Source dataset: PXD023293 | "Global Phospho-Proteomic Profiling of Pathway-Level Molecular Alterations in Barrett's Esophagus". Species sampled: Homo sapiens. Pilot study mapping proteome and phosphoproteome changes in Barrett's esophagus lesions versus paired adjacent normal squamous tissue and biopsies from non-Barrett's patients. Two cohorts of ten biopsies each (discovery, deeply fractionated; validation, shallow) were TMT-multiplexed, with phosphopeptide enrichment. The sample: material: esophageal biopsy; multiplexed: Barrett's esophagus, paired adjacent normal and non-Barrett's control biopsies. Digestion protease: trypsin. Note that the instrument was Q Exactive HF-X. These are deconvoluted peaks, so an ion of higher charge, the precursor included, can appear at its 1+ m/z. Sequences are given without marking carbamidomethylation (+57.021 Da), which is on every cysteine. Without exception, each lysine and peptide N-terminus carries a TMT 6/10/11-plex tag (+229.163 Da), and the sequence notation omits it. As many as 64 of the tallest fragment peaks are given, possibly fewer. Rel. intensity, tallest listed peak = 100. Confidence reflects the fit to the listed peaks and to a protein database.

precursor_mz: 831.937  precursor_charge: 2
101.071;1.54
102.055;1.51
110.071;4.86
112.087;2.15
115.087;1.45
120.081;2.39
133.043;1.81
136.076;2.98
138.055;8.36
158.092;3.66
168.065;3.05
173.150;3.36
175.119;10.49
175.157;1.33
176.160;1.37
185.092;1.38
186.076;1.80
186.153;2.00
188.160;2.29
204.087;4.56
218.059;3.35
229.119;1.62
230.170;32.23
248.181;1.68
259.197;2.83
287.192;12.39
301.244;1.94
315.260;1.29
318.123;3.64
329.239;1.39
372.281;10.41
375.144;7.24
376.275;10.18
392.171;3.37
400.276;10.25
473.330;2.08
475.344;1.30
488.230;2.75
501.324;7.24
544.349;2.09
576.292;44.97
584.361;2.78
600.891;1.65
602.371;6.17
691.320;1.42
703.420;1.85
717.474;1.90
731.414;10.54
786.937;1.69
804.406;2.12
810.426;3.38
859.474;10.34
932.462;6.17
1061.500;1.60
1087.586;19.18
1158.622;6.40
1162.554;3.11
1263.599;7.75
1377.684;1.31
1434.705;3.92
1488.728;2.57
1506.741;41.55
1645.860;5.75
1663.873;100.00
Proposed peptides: {"GITTEQLDALGCR": "99%"}
Modified residues: only the fixed ones | Chemical formula: C66[13C]4H120N19[15N]O24S | Matched intensity: 52% | Species: Homo sapiens | Precursor neutral mass: 1661.859 Da
Peak annotations: 576.292 (y5), 230.170 (tag ion), 1087.586 (b8), 287.192 (b1), 731.414 (b5), 175.119 (y1), 372.281 (a2), 859.474 (b6), 400.276 (b2), 1263.599 (y11), 501.324 (b3), 375.144 (y3-NH3), 1158.622 (b9), 602.371 (b4), 932.462 (y8), 158.092 (y1-NH3), 318.123 (y2-NH3), 392.171 (y3), 218.059 (int(GC)), 1162.554 (y10), 259.197 (a1), 584.361 (b4-H2O), 488.230 (y4-NH3), 112.087 (immonium R-NH3), 804.406 (y7), 473.330 (a3), 703.420 (a5), 133.043 (immonium C(cam)), 229.119 (int(LD)), 1061.500 (y9), 101.071 (immonium Q), 102.055 (immonium E), 691.320 (y6)